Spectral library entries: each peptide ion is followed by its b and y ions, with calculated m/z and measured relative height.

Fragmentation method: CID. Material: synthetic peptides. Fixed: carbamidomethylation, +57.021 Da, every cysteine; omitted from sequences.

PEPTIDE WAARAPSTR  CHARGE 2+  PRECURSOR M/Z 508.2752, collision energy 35
175.119[427] <y1>
243.135[9] <b4^2>
258.124[300] <b2>
266.148[14] <y5^2>
276.167[58] <y2>
278.653[8] <b5^2>
327.180[20] <b6^2>
329.161[142] <b3>
344.198[108] <y6^2>
363.199[46] <y3>
370.696[29] <b7^2>
379.717[214] <y7^2>
415.236[147] <y8^2>
421.219[35] <b8^2>
460.251[743] <y4>
485.262[585] <b4>
531.289[999] <y5>
556.299[280] <b5>
653.352[42] <b6>
687.390[16] <y6>
740.384[181] <b7>
758.427[90] <y7>
829.464[12] <y8>
841.432[619] <b8>

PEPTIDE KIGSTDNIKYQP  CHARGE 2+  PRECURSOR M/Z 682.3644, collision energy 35
242.186[12] <b2>
244.129[12] <y2>
299.208[8] <b3>
386.240[14] <b4>
407.193[28] <y3>
415.224[5] <b8^2>
439.224[9] <y7^2>
479.272[17] <b9^2>
487.287[17] <b5>
533.264[18] <y9^2>
535.287[93] <y4>
560.803[62] <b10^2>
602.314[172] <b6>
618.317[89] <y11^2>
624.833[999] <b11^2>
648.372[45] <y5>
716.357[39] <b7>
762.414[62] <y6>
829.441[296] <b8>
877.441[18] <y7>
957.536[203] <b9>
978.489[16] <y8>
1065.521[8] <y9>
1120.600[142] <b10>
1122.543[74] <y10>
1235.627[42] <y11>
1248.658[51] <b11>

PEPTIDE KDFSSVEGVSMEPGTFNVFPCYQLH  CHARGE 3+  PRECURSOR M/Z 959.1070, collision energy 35
269.161[2] <y2>
283.134[1] <b5^2>
360.660[2] <y5^2>
391.198[7] <b3>
397.190[20] <b7^2>
397.219[20] <y3>
409.187[65] <y6^2>
475.235[1] <b9^2>
478.230[7] <b4>
482.721[51] <y7^2>
532.255[10] <y8^2>
560.283[46] <y4>
565.262[15] <b5>
584.271[5] <b11^2>
589.277[12] <y9^2>
648.792[14] <b12^2>
664.330[48] <b6>
697.319[15] <b13^2>
713.335[7] <y11^2>
720.313[63] <y5>
725.830[5] <b14^2>
776.353[44] <b15^2>
790.372[971] <y13^2>
793.373[80] <b7>
817.366[999] <y6>
849.888[83] <b16^2>
850.394[83] <b8>
854.893[122] <y14^2>
906.909[135] <b17^2>
920.413[47] <y15^2>
949.463[281] <b9>
964.435[244] <y7>
1013.464[37] <y17^2>
1029.978[415] <b19^2>
1036.495[45] <b10>
1041.974[51] <y18^2>
1063.503[103] <y8>
1078.504[18] <b20^2>
1106.495[57] <y19^2>
1156.030[3] <y20^2>
1158.519[20] <b21^2>
1167.535[99] <b11>
1177.546[177] <y9>
1199.546[7] <y21^2>
1240.051[32] <b22^2>
1243.062[8] <y22^2>
1296.578[460] <b12>
1304.080[8] <b23^2>
1316.596[6] <y23^2>
1324.614[54] <y10>
1360.622[37] <b24^2>
1393.630[3] <b13>
1425.662[19] <y11>
1450.652[13] <b14>
1482.683[7] <y12>
1551.700[23] <b15>
1579.736[64] <y13>
1698.768[11] <b16>
1708.779[5] <y14>
1812.811[1] <b17>
1839.819[1] <y15>
1911.879[12] <b18>
1926.851[2] <y16>

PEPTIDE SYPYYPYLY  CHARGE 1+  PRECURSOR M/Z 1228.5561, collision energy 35
348.155[1] <b3>
458.229[8] <y3>
511.219[17] <b4>
555.281[781] <y4>
674.282[110] <b5>
718.345[261] <y5>
771.335[19] <b6>
881.408[5] <y6>
934.398[65] <b7>
978.461[999] <y7>
1047.482[538] <b8>
1141.524[8] <y8>

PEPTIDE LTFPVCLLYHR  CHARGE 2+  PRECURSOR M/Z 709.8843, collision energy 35
215.139[25] <b2>
312.178[46] <y2>
351.208[7] <y5^2>
362.207[15] <b3>
431.224[31] <y6^2>
459.260[19] <b4>
475.241[172] <y3>
529.284[775] <y8^2>
558.329[48] <b5>
588.325[89] <y4>
602.818[999] <y9^2>
653.342[178] <y10^2>
701.409[977] <y5>
718.359[9] <b6>
831.443[20] <b7>
861.440[162] <y6>
944.527[33] <b8>
960.508[73] <y7>
1057.561[435] <y8>
1107.591[8] <b9>
1204.630[42] <y9>
1244.650[32] <b10>
1305.677[3] <y10>

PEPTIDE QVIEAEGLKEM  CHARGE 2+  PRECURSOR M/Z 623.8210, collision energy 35
228.134[114] <b2>
279.101[189] <y2>
289.154[11] <y5^2>
341.218[104] <b3>
389.194[57] <y7^2>
407.196[999] <y3>
470.261[88] <b4>
484.774[60] <b9^2>
510.258[529] <y9^2>
520.280[110] <y4>
541.298[700] <b5>
549.295[604] <b10^2>
559.792[146] <y10^2>
577.301[621] <y5>
670.341[104] <b6>
706.344[280] <y6>
727.362[39] <b7>
777.381[368] <y7>
840.446[410] <b8>
906.424[343] <y8>
968.541[286] <b9>
1019.508[502] <y9>
1097.584[132] <b10>
1118.576[23] <y10>

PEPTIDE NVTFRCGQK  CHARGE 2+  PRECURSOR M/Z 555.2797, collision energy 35
214.119[114] <b2>
275.171[10] <y2>
315.166[43] <b3>
332.193[24] <y3>
389.687[7] <b6^2>
398.200[34] <y6^2>
418.198[12] <b7^2>
448.724[865] <y7^2>
462.235[8] <b4>
482.227[40] <b8^2>
492.223[109] <y4>
498.258[246] <y8^2>
618.336[113] <b5>
648.325[142] <y5>
778.366[95] <b6>
795.393[300] <y6>
835.388[72] <b7>
896.441[999] <y7>
963.447[286] <b8>
995.509[5] <y8>

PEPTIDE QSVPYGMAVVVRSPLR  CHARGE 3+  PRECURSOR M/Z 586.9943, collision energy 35
175.119[6] <y1>
193.132[1] <y3^2>
216.098[24] <b2>
288.203[2] <y2>
314.698[8] <y5^2>
315.166[46] <b3>
364.232[7] <y6^2>
385.256[4] <y3>
412.219[3] <b4>
413.767[24] <y7^2>
463.301[16] <y8^2>
472.288[10] <y4>
498.819[133] <y9^2>
564.340[12] <y10^2>
575.282[147] <b5>
592.850[162] <y11^2>
628.389[1] <y5>
632.304[2] <b6>
644.348[4] <b12^2>
674.382[75] <y12^2>
722.908[999] <y13^2>
727.457[3] <y6>
736.390[4] <b14^2>
763.344[4] <b7>
772.443[185] <y14^2>
792.932[8] <b15^2>
815.958[18] <y15^2>
826.526[3] <y7>
834.381[1] <b8>
925.594[1] <y8>
933.450[2] <b9>
996.631[1] <y9>
1184.693[1] <y11>

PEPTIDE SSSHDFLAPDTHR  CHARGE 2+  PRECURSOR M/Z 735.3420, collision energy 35
262.103[6] <b3>
312.178[16] <y2>
331.132[9] <b6^2>
348.675[4] <y6^2>
399.162[48] <b4>
405.217[27] <y7^2>
413.226[251] <y3>
423.193[2] <b8^2>
514.189[238] <b5>
528.253[33] <y4>
529.233[7] <b10^2>
536.265[15] <y9^2>
604.794[241] <y10^2>
625.305[999] <y5>
648.286[189] <b12^2>
648.310[189] <y11^2>
661.258[219] <b6>
691.826[141] <y12^2>
696.342[784] <y6>
774.342[447] <b7>
809.426[424] <y7>
845.379[610] <b8>
942.432[17] <b9>
956.495[360] <y8>
1057.458[138] <b10>
1071.522[240] <y9>
1158.506[12] <b11>
1208.581[12] <y10>
1295.565[44] <b12>
1295.613[44] <y11>

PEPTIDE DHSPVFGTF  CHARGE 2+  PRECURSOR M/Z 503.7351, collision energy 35
166.086[571] <y1>
219.093[4] <b4^2>
253.093[41] <b2>
267.134[113] <y2>
324.155[252] <y3>
340.125[75] <b3>
342.161[3] <b6^2>
370.672[15] <b7^2>
421.196[940] <b8^2>
437.178[28] <b4>
471.224[638] <y4>
536.246[751] <b5>
667.345[75] <y6>
683.315[504] <b6>
740.336[173] <b7>
754.377[30] <y7>
841.384[999] <b8>
891.436[18] <y8>

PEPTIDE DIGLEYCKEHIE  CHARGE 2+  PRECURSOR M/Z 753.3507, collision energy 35
229.118[28] <b2>
261.145[34] <y2>
286.140[105] <b3>
398.203[57] <y3>
399.224[53] <b4>
408.189[5] <y6^2>
489.721[16] <y7^2>
490.231[12] <b8^2>
527.246[38] <y4>
528.266[72] <b5>
554.242[43] <y8^2>
554.753[43] <b9^2>
610.784[92] <y9^2>
623.282[999] <b10^2>
639.295[340] <y10^2>
655.341[86] <y5>
679.824[310] <b11^2>
691.330[50] <b6>
695.837[317] <y11^2>
815.372[178] <y6>
851.360[35] <b7>
978.435[363] <y7>
979.455[158] <b8>
1107.478[277] <y8>
1108.498[261] <b9>
1220.562[20] <y9>
1245.557[151] <b10>
1277.583[83] <y10>
1358.641[2] <b11>
1390.667[1] <y11>

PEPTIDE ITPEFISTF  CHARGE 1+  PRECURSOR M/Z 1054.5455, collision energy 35
312.192[2] <b3>
354.166[4] <y3>
441.234[9] <b4>
467.250[5] <y4>
588.303[181] <b5>
614.318[52] <y5>
701.387[518] <b6>
743.361[10] <y6>
788.419[111] <b7>
840.414[999] <y7>
889.467[195] <b8>
941.461[17] <y8>